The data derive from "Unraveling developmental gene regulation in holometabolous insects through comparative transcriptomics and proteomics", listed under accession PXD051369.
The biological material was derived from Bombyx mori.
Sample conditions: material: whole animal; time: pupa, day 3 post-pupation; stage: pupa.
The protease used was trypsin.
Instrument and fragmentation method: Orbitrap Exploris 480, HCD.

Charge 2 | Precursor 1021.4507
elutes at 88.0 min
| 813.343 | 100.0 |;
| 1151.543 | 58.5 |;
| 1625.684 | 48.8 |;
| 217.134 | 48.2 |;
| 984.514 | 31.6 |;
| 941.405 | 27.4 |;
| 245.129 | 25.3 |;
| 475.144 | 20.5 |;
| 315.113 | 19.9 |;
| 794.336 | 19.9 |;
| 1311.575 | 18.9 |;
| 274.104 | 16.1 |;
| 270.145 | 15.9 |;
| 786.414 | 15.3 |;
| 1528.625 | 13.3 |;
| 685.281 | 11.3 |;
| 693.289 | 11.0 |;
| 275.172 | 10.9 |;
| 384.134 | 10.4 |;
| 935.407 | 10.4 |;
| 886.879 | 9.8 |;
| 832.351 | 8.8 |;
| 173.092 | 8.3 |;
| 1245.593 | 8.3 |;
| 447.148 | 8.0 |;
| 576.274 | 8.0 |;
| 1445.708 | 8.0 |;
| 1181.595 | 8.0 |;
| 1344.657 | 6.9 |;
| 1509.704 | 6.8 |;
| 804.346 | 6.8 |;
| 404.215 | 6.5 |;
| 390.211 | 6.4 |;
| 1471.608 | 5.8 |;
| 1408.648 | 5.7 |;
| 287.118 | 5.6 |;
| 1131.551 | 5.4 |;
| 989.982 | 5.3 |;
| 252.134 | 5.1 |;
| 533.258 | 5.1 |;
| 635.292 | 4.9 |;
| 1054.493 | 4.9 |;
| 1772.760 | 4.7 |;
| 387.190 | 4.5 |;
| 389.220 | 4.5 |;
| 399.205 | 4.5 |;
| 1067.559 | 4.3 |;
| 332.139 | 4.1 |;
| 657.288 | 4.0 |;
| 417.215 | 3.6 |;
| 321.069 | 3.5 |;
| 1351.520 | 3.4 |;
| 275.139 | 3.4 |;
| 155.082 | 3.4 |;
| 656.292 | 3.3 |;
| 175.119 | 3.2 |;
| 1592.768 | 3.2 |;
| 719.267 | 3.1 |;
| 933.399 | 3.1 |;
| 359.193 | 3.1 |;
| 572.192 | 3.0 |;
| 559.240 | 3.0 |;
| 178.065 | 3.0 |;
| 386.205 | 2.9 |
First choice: TAPFPGC(cam)C(cam)PIFTC(cam)EEGAK
Confidence: 0.99
Other possibilities: none
Modifications: carbamidomethylation on C7, carbamidomethylation on C8 and carbamidomethylation on C13
Molecular formula: C88H132N22O28S3
Error: +6.1 ppm
From protein: Single domain-containing protein (A0A8R2APZ9)
Protein positions: 105-122
Organism: Bombyx mori
Ions assigned:
275.172: y3 +GAK
404.215: y4 +E
533.258: y5 +E
693.289: y6 +C(cam)
794.336: y7 +T
941.405: y8 +F
1054.493: y9 +I
1151.543: y10 +P
576.274: y10^2+
1311.575: y11 +C(cam)
656.292: y11^2+
1471.608: y12 +C(cam)
1528.625: y13 +G
1625.684: y14 +P
813.343: y14^2+
1772.760: y15 +F
886.879: y15^2+
935.407: y16^2+ +P
173.092: b2 +TA
270.145: b3 +P
417.215: b4 +F
386.205: y4-H2O
387.190: y4-NH3
804.346: y14-H2O^2+
155.082: b2-H2O
252.134: b3-H2O
399.205: b4-H2O
389.220: a4
217.134: internal-PF-CO
245.129: internal-PF
315.113: internal-PGC(cam)
321.069: internal-C(cam)C(cam)
475.144: internal-PGC(cam)C(cam)
685.281: internal-PGC(cam)C(cam)PI
719.267: internal-PFPGC(cam)C(cam)
Apparently also in the isolation window: SADLFTYNM(ox)PTPLGEGGTR (2+, m/z 1021.98): y1 175.119, b3 274.104, y4 390.211, y8 786.414, y10 984.514, y11 1131.551, y12 1245.593, y13 1408.648, y14 1509.704